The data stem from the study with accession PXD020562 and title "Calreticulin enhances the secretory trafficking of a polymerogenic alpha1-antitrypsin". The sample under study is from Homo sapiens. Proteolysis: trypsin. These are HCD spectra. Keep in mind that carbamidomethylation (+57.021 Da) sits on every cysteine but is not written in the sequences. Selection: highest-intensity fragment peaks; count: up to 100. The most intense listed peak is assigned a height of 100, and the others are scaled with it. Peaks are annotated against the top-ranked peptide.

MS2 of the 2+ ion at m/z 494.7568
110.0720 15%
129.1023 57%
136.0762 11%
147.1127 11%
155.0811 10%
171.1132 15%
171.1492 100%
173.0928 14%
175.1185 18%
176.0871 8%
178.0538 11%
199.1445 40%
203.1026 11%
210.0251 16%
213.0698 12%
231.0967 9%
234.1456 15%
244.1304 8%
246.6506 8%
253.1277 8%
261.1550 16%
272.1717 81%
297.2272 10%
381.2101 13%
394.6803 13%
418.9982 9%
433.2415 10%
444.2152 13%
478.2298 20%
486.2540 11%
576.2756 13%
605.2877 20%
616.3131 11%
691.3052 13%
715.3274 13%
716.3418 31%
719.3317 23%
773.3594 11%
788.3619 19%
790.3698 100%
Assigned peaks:
147.1127  y_1 +K
261.1550  y_2 +N
433.2415  y_4 +TA
605.2877  y_6 +GD
719.3317  y_7 +N
790.3698  y_8 +A
199.1445  b_2 +VV
129.1023  y_1-H2O
244.1304  y_2-NH3
171.1492  a_2
Sequence: VVANGDTANK
ID confidence: near certain
PTMs: none | Elemental formula: C40H69N13O16 | Error: +0.5 ppm | Matched intensity: 46% | Bond coverage: 6 of 9 | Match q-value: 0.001 | Protein: Methylthioribose-1-phosphate isomerase (MRI1, Q9BV20) | Taxon: Homo sapiens